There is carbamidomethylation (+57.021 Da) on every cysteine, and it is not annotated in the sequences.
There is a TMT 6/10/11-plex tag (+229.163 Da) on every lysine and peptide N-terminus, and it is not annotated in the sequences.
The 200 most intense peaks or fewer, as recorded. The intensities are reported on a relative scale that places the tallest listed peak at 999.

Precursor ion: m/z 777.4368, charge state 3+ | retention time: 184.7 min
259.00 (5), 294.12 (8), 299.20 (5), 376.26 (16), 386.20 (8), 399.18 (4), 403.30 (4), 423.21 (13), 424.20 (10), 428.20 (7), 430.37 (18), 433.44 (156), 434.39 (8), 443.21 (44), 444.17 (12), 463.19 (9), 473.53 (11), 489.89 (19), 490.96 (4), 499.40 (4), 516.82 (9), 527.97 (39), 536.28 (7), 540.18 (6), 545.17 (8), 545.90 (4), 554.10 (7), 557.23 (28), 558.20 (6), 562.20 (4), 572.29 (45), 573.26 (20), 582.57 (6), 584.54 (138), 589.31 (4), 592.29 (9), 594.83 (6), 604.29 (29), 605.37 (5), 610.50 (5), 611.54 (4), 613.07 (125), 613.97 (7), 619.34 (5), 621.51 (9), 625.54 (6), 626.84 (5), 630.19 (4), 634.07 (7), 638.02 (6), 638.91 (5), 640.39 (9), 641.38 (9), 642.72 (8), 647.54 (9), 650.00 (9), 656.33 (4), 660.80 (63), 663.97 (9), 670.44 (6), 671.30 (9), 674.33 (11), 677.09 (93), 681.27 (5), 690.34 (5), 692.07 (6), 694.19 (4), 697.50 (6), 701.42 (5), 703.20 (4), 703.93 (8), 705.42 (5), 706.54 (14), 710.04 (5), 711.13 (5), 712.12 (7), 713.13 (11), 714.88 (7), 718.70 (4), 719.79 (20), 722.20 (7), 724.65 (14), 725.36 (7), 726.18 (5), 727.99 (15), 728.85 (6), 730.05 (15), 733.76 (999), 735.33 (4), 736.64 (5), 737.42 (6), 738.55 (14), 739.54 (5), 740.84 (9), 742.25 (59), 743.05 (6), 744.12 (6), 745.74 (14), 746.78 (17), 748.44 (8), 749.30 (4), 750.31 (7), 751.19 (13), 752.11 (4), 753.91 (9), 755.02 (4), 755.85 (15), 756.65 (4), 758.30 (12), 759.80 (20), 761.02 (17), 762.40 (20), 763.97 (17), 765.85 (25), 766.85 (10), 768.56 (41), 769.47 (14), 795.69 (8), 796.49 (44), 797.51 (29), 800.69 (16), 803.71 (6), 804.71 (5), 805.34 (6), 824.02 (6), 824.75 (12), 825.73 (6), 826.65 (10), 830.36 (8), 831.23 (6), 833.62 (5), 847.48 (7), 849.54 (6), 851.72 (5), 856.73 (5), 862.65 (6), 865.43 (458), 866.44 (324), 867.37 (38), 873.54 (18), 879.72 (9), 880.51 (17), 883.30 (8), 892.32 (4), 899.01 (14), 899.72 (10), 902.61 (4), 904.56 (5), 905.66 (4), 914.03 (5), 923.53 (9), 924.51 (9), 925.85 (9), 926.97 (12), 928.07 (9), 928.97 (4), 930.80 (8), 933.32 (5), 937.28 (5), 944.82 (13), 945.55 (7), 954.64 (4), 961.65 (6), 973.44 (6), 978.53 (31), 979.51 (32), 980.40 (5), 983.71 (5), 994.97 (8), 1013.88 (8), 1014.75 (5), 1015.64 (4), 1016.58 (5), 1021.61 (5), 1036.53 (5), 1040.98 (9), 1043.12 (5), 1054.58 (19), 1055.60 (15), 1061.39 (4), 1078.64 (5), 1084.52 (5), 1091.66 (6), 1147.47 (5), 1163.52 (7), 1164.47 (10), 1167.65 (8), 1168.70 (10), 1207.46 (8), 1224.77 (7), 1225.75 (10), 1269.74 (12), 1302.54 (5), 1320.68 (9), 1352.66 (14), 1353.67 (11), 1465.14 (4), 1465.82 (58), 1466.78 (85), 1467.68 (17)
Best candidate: SLPLGVEELGQLPPVEGPGGR
Certainty: 90%
Next best: nothing close
Modifications: only the fixed ones | Calculated mass: 2329.2845 Da | Bonds covered: 8 of 20 | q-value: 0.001 | Neutral mass: 2329.289 Da
Explained peaks:
- 433.44: y9^2
- 443.21: y5
- 444.17: y5+i
- 527.97: b8^2
- 572.29: y6
- 584.54: b9^2
- 613.07: b10^2
- 677.09: b11^2
- 733.76: b12^2
- 796.49: b6
- 797.51: b6+i
- 865.43: y9
- 866.44: y9+i
- 978.53: y10
- 1465.82: b12

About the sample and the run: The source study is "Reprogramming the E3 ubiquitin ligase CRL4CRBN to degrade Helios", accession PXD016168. organism=Homo sapiens. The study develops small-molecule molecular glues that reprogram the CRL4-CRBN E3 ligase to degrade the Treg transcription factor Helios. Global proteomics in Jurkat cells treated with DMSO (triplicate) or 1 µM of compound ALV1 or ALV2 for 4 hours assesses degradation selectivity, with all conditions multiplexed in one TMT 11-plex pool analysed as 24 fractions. Sample details: run type: fraction series; strain: Jurkat; material: cells; health: T-cell acute lymphoblastic leukemia cell line; time: 4 hours; tmt channels: vehicle (DMSO) x3, ALV1 1 µM, ALV2 1 µM; fraction: 1. The digesting enzyme was trypsin. The fragmentation method was CID, and the measurements were made on Orbitrap Fusion Lumos. Low-resolution MS/MS; allow 0.5 m/z on fragment masses.